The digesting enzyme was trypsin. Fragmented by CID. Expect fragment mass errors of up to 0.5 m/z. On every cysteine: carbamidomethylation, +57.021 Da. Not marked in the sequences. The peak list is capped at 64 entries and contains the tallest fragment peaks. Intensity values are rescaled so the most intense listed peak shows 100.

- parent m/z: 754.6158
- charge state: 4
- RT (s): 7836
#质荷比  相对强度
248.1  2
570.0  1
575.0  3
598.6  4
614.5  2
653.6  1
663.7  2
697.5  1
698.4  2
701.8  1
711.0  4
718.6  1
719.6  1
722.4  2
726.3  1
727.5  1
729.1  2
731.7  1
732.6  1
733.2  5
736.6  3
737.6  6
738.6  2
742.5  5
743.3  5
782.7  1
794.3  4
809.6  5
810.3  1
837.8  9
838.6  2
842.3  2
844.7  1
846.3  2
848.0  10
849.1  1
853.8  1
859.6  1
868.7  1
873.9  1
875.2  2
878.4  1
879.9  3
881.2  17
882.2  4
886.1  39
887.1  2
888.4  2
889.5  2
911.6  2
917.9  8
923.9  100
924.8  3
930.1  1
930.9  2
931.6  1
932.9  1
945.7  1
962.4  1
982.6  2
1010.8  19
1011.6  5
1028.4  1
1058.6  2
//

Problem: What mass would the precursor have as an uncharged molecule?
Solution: In daltons, 3014.434, from (m/z − 1.00728) × 4.

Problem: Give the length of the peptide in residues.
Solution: It has 25 residues.

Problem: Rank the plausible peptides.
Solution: SCLNDCYDKVSSIYDHLVKEESLIK, very strong

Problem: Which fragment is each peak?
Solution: 598.6 (y10^2+) | 733.2 (b6-NH3) | 737.6 (y12^2+) | 794.3 (y13^2+) | 837.8 (y14^2+) | 848.0 (y21^3+) | 881.2 (y15^2+) | 886.1 (y22^3+) | 923.9 (y23^3+) | 1058.6 (y9)